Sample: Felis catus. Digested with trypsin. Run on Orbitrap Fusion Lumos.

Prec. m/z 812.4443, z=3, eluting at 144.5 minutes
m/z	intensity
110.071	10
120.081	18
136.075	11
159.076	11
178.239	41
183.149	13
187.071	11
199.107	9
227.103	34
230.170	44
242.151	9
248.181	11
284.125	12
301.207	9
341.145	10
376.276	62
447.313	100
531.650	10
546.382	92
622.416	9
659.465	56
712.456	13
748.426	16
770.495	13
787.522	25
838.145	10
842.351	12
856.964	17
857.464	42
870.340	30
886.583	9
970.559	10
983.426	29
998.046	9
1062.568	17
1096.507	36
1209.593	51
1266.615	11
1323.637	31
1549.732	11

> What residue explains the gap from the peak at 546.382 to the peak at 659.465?
Peak-to-peak difference 113.083; matches leucine or isoleucine (L/I), residue mass 113.084.

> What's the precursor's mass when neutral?
2434.311 Da, obtained as 3 × (m/z − 1.00728).

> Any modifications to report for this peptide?
Yes; carbamidomethylation on C5 and a TMT 6/10/11-plex tag on K21.

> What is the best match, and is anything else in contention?
DAESC(+57.02)GLHLLLGGPEVQLVAK(+229.16) - confident

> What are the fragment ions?
y2 at 447.313; y3 at 546.382; y1 at 376.276; y4 at 659.465; b11 at 1209.593; whole tag at 230.170; b10 at 1096.507; internal PE at 227.103; b13 at 1323.637; b8 at 870.340; b9 at 983.426; y5 at 787.522; y5-NH3 at 770.495; a8 at 842.351; internal GPE at 284.125; b15 at 1549.732; b12 at 1266.615; a2 at 159.076; b2 at 187.071; immonium H at 110.071; internal GGPE at 341.145; internal PE-CO at 199.107; internal QL at 242.151

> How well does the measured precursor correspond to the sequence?
The error is +0.7 ppm relative to the theoretical m/z of 812.4437.

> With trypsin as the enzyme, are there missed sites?
There are none.